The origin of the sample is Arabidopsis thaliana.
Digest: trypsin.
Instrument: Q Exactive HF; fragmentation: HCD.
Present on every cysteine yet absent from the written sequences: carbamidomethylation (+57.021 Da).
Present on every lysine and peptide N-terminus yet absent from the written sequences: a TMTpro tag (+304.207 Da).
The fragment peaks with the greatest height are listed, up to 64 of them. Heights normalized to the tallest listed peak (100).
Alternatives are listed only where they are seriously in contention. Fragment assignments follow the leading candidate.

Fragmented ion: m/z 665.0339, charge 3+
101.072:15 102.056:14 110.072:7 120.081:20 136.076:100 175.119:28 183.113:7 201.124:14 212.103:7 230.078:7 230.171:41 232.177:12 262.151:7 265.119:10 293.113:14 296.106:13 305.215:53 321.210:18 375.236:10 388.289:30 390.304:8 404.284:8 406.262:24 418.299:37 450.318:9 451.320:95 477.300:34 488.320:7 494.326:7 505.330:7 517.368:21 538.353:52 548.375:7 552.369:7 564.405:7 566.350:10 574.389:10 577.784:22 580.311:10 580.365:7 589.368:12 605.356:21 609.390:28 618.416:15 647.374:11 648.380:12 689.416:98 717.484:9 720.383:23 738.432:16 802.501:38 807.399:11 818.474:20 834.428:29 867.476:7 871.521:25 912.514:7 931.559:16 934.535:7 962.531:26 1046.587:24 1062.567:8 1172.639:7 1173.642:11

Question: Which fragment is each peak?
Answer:
175.119 y1
262.151 y2
375.236 y3
488.320 y4
589.368 y5
818.474 y7
931.559 y8
1046.587 y9
406.262 b1
477.300 b2
605.356 b3
720.383 b4
834.428 b5
101.072 Imm-Q
305.215 intact tag

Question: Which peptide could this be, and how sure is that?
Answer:
1) TAQDNIDLQTTILSR 99%

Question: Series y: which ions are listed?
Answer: y1, y2, y3, y4, y5, y7, y8 and y9.

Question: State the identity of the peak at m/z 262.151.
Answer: The m/z 262.151 peak is y2, meaning the last 2 residues (SR), charge 1+.